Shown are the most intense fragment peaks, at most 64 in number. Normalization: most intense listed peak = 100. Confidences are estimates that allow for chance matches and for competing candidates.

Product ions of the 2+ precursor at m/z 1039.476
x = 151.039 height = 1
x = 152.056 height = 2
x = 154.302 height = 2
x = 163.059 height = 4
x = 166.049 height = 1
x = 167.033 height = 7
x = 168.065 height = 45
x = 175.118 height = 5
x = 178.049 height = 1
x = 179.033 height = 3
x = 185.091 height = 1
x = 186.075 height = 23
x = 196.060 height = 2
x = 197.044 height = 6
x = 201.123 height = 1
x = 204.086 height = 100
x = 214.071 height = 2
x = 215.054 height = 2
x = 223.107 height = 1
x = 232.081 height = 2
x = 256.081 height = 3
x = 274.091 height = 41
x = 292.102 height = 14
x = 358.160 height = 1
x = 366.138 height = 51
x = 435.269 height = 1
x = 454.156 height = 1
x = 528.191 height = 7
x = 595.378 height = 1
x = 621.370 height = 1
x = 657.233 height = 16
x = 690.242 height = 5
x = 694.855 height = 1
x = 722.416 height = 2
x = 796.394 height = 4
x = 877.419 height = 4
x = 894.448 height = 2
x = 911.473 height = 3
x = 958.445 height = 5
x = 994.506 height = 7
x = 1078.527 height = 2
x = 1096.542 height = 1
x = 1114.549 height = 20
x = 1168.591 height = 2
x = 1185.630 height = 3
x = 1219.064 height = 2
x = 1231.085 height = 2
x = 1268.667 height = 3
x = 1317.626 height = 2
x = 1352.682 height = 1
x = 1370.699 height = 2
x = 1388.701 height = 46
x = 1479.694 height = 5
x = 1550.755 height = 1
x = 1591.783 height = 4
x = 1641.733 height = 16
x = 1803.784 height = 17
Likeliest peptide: SYNVTSVLFR with an N-glycan of about 892 Da, composition not settled (0.90)
Peaks accounted for:
x = 151.039 height = 1 ann = ?
x = 152.056 height = 2 ann = ?
x = 154.302 height = 2 ann = ?
x = 163.059 height = 4 ann = ?
x = 166.049 height = 1 ann = ?
x = 167.033 height = 7 ann = ?
x = 168.065 height = 45 ann = ox HexNAc-2H2O
x = 175.118 height = 5 ann = y1
x = 178.049 height = 1 ann = ?
x = 179.033 height = 3 ann = ?
x = 185.091 height = 1 ann = ?
x = 186.075 height = 23 ann = ox HexNAc-H2O
x = 196.060 height = 2 ann = ?
x = 197.044 height = 6 ann = ?
x = 201.123 height = 1 ann = internal-VT
x = 204.086 height = 100 ann = ox HexNAc
x = 214.071 height = 2 ann = ?
x = 215.054 height = 2 ann = ?
x = 223.107 height = 1 ann = a2
x = 232.081 height = 2 ann = ?
x = 256.081 height = 3 ann = ?
x = 274.091 height = 41 ann = ?
x = 292.102 height = 14 ann = ?
x = 358.160 height = 1 ann = ?
x = 366.138 height = 51 ann = ox HexHexNAc
x = 435.269 height = 1 ann = y3
x = 454.156 height = 1 ann = ?
x = 528.191 height = 7 ann = ox Hex2HexNAc
x = 595.378 height = 1 ann = ?
x = 621.370 height = 1 ann = y5
x = 657.233 height = 16 ann = ?
x = 690.242 height = 5 ann = ?
x = 694.855 height = 1 ann = Y1^2+
x = 722.416 height = 2 ann = y6
x = 796.394 height = 4 ann = Y2^2+
x = 877.419 height = 4 ann = Y3^2+
x = 894.448 height = 2 ann = ?
x = 911.473 height = 3 ann = ?
x = 958.445 height = 5 ann = Y4^2+
x = 994.506 height = 7 ann = b9-NH3
x = 1078.527 height = 2 ann = ?
x = 1096.542 height = 1 ann = ?
x = 1114.549 height = 20 ann = ?
x = 1168.591 height = 2 ann = ?
x = 1185.630 height = 3 ann = Y0
x = 1219.064 height = 2 ann = ?
x = 1231.085 height = 2 ann = ?
x = 1268.667 height = 3 ann = ?
x = 1317.626 height = 2 ann = ?
x = 1352.682 height = 1 ann = ?
x = 1370.699 height = 2 ann = ?
x = 1388.701 height = 46 ann = Y1
x = 1479.694 height = 5 ann = ?
x = 1550.755 height = 1 ann = ?
x = 1591.783 height = 4 ann = Y2
x = 1641.733 height = 16 ann = ?
x = 1803.784 height = 17 ann = ?

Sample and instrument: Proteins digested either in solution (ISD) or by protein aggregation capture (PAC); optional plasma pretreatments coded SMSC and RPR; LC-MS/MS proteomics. Peptides were generated by digestion with trypsin. Fragmentation method: HCD.